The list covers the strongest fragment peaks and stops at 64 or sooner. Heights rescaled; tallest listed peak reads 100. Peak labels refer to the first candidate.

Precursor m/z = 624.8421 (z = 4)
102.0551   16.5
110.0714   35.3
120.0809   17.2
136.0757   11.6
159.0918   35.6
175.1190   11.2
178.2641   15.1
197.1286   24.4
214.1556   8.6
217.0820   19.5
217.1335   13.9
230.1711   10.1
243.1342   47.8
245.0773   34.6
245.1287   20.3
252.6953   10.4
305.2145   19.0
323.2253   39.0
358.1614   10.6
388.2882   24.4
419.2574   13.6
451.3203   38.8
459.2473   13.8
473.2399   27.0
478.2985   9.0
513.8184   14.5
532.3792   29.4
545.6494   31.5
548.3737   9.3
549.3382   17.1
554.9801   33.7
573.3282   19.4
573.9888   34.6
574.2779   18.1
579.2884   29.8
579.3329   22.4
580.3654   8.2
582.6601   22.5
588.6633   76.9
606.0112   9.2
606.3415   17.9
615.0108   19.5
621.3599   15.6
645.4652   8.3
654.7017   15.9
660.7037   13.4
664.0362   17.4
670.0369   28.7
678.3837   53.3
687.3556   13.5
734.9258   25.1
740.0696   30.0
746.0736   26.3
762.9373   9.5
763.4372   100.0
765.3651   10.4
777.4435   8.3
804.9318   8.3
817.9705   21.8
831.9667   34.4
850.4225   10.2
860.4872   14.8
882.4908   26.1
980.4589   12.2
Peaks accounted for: 478.2985 is b3(2+), 513.8184 is b4(2+), 549.3382 is b5(2+), 621.3599 is b7(2+), 678.3837 is b8(2+), 734.9258 is b9(2+), 763.4372 is b10(2+), 831.9667 is b11(2+), 554.9801 is b11(3+), 882.4908 is b12(2+), 588.6633 is b12(3+), 670.0369 is b14(3+), 746.0736 is b16(3+), 243.1342 is y2-H2O, 358.1614 is y3-H2O, 473.2399 is int PFLD, 102.0551 is immonium E, 110.0714 is immonium H, 120.0809 is immonium F, 305.2145 is whole tag
Possible sequences:
- [TMTpro]-K[TMTpro]SMAASGNLGHTPFLDEL 99%
Modified residues: a TMTpro tag on the N-terminus and a TMTpro tag on K1
Molecular formula: C98[13C]14H180N24[15N]4O33S
Precursor mass error: +2.1 ppm
Cleavages seen: 11 of 17
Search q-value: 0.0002
From protein: Cytochrome b-c1 complex subunit 2, mitochondrial (Uqcrc2, Q9DB77)
Taxon: Mus musculus
Precursor neutral mass: 2495.339 Da
Stretches of unproven order: K1-M3, S6-G7, P13-F14, L15-D16, E17-L18

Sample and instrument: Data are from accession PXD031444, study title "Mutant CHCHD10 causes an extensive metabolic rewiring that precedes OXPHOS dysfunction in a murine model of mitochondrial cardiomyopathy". This one is from Mus musculus. Proteins were subjected to digestion with trypsin. Spectra from Orbitrap Fusion Lumos, fragmentation method HCD.